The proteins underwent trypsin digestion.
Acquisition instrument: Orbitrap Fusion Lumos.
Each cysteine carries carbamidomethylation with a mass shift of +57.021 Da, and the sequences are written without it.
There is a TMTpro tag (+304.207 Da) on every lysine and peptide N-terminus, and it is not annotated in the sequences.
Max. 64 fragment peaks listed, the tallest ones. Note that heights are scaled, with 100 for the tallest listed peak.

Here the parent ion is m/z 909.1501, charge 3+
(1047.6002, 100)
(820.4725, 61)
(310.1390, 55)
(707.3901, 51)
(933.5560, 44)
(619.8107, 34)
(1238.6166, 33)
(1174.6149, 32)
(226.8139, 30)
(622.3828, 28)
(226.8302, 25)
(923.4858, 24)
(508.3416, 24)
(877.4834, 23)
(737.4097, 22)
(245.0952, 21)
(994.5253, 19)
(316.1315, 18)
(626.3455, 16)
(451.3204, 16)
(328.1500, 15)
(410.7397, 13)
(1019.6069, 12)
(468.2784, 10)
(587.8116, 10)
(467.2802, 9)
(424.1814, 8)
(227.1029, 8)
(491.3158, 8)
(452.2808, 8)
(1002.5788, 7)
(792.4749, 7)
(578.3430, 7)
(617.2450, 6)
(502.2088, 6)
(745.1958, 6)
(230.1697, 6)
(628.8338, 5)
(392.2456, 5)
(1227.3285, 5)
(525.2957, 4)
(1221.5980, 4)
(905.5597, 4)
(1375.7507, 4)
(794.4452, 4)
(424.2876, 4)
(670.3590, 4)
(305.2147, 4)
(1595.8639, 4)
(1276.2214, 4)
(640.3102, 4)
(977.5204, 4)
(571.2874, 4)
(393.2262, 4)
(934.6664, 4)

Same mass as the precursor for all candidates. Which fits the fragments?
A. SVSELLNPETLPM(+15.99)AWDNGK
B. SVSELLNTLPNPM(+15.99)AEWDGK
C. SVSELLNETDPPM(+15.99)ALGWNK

The answer is A, SVSELLNPETLPM(+15.99)AWDNGK. Matched b and y ions stand at 16 for A, 9 for B and 8 for C.

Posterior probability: 99%
Fragment matches: 1047.6002 is b7; 820.4725 is b5; 310.1390 is int(PET-H2O); 707.3901 is b4; 933.5560 is b6; 619.8107 is y8++; 1238.6166 is y8; 1174.6149 is y8-CH4SO; 622.3828 is y3; 923.4858 is y5; 508.3416 is y2; 737.4097 is y4; 245.0952 is int(PM(+15.99)); 994.5253 is y6; 316.1315 is int(PM(+15.99)A); 451.3204 is y1; 328.1500 is int(PET); 1019.6069 is a7; 587.8116 is y8-CH4SO++; 227.1029 is int(PE); 491.3158 is b2; 792.4749 is a5; 578.3430 is b3; 502.2088 is int(PM(+15.99)AW); 392.2456 is b1; 1221.5980 is y8-NH3; 905.5597 is a6; 305.2147 is tag ion; 571.2874 is y7++